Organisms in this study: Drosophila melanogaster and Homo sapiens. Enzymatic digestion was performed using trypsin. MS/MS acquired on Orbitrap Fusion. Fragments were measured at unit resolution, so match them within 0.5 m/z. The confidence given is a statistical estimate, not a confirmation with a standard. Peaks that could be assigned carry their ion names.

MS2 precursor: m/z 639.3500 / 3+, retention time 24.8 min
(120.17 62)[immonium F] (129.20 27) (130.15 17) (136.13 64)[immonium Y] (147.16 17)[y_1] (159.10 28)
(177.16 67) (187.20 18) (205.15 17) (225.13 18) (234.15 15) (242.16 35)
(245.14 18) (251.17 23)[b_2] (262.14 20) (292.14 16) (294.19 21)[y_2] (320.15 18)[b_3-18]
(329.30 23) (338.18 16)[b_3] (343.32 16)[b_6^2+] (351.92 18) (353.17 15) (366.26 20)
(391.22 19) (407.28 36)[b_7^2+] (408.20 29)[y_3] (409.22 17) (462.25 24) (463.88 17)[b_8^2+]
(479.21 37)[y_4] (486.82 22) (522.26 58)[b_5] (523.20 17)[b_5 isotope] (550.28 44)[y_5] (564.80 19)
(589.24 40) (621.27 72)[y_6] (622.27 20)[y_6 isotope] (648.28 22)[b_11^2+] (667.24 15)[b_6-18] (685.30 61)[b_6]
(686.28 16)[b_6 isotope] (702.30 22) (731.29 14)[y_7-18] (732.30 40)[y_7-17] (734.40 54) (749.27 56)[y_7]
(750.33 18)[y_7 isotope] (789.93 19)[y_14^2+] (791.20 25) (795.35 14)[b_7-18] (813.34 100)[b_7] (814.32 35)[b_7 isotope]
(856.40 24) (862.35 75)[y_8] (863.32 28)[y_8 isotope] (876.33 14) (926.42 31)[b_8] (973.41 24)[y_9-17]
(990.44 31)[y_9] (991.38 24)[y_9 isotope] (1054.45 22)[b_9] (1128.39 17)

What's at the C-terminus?
Lysine [K].

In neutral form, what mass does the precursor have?
A neutral mass of 1915.028 Da follows from (m/z − 1.00728) × 3.

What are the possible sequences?
IHSLAYQIQLQAAANFK
Confidence: secure, 99%
Other candidates: nothing close

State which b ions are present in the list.
b2, b3, b5, b6, b7, b8, b9 and b11.

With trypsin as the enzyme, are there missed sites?
The peptide contains none.

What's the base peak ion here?
The peak at m/z 813.34 is assigned to b_7, which represents the first 7 residues (IHSLAYQ), charge 1+.